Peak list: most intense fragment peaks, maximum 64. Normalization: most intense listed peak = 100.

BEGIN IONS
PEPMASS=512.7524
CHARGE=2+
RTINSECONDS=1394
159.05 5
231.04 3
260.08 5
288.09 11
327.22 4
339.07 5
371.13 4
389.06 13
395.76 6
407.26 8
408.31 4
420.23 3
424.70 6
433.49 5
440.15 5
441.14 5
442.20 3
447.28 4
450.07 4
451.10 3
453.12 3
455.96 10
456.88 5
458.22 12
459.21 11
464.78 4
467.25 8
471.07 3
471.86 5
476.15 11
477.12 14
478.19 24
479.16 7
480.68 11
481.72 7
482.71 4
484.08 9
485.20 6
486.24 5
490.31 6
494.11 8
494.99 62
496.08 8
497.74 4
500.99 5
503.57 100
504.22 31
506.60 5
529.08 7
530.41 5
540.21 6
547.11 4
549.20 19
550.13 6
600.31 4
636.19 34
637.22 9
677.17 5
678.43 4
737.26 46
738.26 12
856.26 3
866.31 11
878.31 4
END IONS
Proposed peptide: TGETSAAM[Oxidation]LK
Probability: 99%
Modifications: oxidation on M8 | Formula: C41H73N11O17S | Explained intensity: 52% | Bonds covered: 7 of 9 | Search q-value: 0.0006 | Protein's organism: Escherichia coli | Precursor neutral mass: 1023.490 Da | Peptide ends: one end was not made by the enzyme
Peak labels:
503.57	p-H2O(2+)
737.26	y7
636.19	y6
478.19	y4
549.20	y5
389.06	b4
738.26	y7+i
458.22	b5-H2O
866.31	y8
476.15	b5
288.09	b3
637.22	y6+i
407.26	y3
479.16	y4+i
529.08	b6-H2O
550.13	y5+i
159.05	b2
878.31	b9
371.13	b4-H2O
547.11	b6

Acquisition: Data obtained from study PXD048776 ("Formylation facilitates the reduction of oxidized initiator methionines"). Biological source: Escherichia coli. Sample details: method: C18 nanoLC, Orbitrap Fusion Lumos, positive mode, DDA CID. Digestion protease: trypsin. The fragmentation method was CID. Fragments were measured at unit resolution, so match them within 0.5 m/z.